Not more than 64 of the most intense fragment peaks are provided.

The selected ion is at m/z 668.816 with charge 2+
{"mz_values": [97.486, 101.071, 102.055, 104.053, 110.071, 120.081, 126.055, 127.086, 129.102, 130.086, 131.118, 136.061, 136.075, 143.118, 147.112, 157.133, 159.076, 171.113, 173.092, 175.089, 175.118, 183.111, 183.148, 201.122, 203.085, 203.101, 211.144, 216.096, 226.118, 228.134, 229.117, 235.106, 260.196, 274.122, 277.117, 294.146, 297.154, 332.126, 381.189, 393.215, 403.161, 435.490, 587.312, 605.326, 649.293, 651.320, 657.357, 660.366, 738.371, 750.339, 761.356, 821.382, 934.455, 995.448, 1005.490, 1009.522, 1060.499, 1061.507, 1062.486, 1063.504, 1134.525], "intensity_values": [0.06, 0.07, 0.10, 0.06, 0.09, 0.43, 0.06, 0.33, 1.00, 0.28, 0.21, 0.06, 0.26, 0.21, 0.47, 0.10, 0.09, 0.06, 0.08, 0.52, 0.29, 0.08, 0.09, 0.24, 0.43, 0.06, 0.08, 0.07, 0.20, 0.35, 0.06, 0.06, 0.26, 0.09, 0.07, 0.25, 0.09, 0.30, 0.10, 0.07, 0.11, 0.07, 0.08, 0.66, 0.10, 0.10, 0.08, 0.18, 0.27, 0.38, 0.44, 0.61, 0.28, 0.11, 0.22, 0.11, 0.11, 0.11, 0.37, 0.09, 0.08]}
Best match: AMEALATAEQACK
Confidence: 99%
Formula: C54H93N15O20S2 | Monoisotopic mass: 1335.6163 Da | Explained intensity: 41% | Bond coverage: 7 of 12 | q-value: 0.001 | From protein: Ribosome-binding protein 1 (RRBP1, F6TEB4) | Residues the ladder does not order: A1-M2, A8-C12
Peak identities: 101.071 imm(Q), 102.055 imm(E), 104.053 imm(M), 129.102 y1-H2O, 130.086 y1-NH3, 147.112 y1, 175.089 a2, 203.085 b2, 332.126 b3, 403.161 b4, 649.293 y6, 750.339 y7, 821.382 y8, 934.455 y9, 1005.490 y10, 1134.525 y11

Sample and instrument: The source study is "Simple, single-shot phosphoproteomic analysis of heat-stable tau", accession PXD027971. The study covers Macaca mulatta and Rattus norvegicus. Experimental condition: material: dorsolateral prefrontal cortex; time: 28.6 years of age; age group: aged; extract: heat-stable fraction, total lysate (unenriched). The peptides result from digestion with trypsin. The spectra were recorded on Q Exactive.